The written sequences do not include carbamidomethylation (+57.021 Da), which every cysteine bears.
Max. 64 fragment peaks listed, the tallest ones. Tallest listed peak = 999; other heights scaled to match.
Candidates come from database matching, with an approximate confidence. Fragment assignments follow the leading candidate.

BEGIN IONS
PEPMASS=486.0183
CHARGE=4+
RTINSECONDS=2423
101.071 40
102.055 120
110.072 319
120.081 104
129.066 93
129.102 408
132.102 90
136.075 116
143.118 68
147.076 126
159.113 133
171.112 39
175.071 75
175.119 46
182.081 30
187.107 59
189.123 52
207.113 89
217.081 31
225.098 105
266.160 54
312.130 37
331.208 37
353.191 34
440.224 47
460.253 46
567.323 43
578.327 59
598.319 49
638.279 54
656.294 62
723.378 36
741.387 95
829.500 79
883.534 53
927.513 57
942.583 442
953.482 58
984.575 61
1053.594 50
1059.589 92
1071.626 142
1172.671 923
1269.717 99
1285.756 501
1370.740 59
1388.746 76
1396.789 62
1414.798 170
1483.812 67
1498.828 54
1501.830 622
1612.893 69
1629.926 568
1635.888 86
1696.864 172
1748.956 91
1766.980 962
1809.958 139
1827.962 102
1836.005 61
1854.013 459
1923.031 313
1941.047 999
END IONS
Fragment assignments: 132.102 -> y1, 189.123 -> y2, 829.500 -> y7, 942.583 -> y8, 1071.626 -> y9, 1172.671 -> y10, 1285.756 -> y11, 1414.798 -> y12, 1501.830 -> y13, 1629.926 -> y14, 1766.980 -> y15, 1854.013 -> y16, 927.513 -> y16^2, 175.071 -> b2, 312.130 -> b3, 440.224 -> b4, 656.294 -> b6, 1809.958 -> b16, 171.112 -> y2-H2O, 578.327 -> y10-NH3^2, 1396.789 -> y12-H2O, 1483.812 -> y13-H2O, 1612.893 -> y14-NH3, 1836.005 -> y16-H2O, 147.076 -> a2, 1941.047 -> precursor, 217.081 -> internal SE, 225.098 -> internal SH, 266.160 -> internal HK, 353.191 -> internal SHK, 101.071 -> Q immonium, 102.055 -> E immonium, 110.072 -> H immonium
Rank 1: SSHKSEITELRRTVQGL, probability 99%
Modified residues: none; Chemical formula: C81H141N27O28; Calculated monoisotopic mass: 1940.0439 Da; Error: +0.1 ppm; Backbone bonds with an ion: 12 of 16; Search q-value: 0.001; Residues whose order the peaks leave open: R11-Q15

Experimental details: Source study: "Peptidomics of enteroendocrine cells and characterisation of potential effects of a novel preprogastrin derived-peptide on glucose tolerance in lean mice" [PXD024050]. Source species: Mus musculus. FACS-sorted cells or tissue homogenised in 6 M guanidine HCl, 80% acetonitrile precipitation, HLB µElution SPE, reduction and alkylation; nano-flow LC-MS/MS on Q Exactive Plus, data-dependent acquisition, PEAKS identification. The spectra come from peptides that were not subjected to protease digestion.